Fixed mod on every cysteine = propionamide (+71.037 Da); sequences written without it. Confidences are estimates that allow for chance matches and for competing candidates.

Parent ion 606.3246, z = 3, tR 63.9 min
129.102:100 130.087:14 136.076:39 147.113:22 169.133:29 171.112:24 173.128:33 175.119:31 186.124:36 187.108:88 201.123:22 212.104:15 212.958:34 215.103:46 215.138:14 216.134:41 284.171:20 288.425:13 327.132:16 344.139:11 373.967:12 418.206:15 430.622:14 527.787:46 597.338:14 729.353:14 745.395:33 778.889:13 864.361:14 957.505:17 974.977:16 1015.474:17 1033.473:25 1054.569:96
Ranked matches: {"DVLGYSKPPEALQLMR": "90%"}
Modifications: none
Backbone bonds with an ion: 5 of 15
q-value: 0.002
Source protein: D-2-hydroxyglutarate dehydrogenase, mitochondrial (D2HGDH, Q1JPD3)
Species: Bos taurus
Peak annotations: 136.076 [imm(Y)] | 175.119 [y1] | 187.108 [a2] | 215.103 [b2] | 527.787 [y9 2+] | 745.395 [y13 2+] | 957.505 [b9] | 1054.569 [y9]

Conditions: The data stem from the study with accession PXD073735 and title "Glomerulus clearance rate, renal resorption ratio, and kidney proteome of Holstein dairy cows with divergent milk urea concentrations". Sample: Bos taurus. Sample details: strain: German Holstein; material: kidney cortex and medulla; medium: total mixed ration, 15% crude protein. The digest was prepared with trypsin. MS instrument: Q Exactive HF.